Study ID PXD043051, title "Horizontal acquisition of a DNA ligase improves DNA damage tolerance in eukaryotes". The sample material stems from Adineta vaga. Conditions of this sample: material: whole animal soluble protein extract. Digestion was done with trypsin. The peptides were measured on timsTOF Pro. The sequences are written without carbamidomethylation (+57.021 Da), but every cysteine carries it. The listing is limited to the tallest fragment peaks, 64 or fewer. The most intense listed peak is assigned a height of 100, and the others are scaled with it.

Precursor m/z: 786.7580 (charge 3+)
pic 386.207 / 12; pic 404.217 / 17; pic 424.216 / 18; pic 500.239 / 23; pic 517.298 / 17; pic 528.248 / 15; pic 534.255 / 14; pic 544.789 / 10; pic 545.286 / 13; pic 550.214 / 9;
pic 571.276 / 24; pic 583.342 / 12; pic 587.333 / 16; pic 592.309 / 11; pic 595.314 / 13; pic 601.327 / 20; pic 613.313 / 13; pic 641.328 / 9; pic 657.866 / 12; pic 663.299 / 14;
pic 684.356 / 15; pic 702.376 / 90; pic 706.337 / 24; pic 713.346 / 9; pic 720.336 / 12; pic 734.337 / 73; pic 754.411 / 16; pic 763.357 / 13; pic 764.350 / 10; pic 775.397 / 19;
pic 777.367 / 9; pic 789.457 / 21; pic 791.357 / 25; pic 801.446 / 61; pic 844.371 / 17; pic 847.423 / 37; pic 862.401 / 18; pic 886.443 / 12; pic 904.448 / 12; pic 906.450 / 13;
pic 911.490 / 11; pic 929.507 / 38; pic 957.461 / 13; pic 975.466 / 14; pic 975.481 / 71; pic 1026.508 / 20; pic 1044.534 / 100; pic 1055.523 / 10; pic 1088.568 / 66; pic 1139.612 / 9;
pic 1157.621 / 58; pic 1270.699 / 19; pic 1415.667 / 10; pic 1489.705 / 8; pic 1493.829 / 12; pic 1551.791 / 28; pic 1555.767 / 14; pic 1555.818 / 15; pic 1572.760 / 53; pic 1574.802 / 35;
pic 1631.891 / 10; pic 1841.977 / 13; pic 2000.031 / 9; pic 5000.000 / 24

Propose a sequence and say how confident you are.
* IAEADAYLQLLIDQVNALEQK - almost certain, 99%

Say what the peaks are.
386.207 (y3-H2O+); 404.217 (y3+); 500.239 (b5+); 517.298 (y4+); 571.276 (b6+); 684.356 (y6-H2O+); 702.376 (y6+); 734.337 (b7+); 801.446 (y7+); 847.423 (b8+); 911.490 (y8-H2O+); 929.507 (y8+); 957.461 (b9-H2O+); 975.481 (b9+); 1026.508 (y9-H2O+); 1044.534 (y9+); 1088.568 (b10+); 1139.612 (y10-H2O+); 1157.621 (y10+); 1270.699 (y11+); 1493.829 (y13-H2O+); 1841.977 (b17+)

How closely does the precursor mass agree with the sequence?
m/z calculated: 786.7566. Resulting error: +1.8 ppm.

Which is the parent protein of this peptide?
Oxysterol-binding protein (EDS130_LOCUS18682, A0A814GSX7, Adineta ricciae), residues 134 to 154 (shared; other genes: 4).

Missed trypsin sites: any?
Count: 0.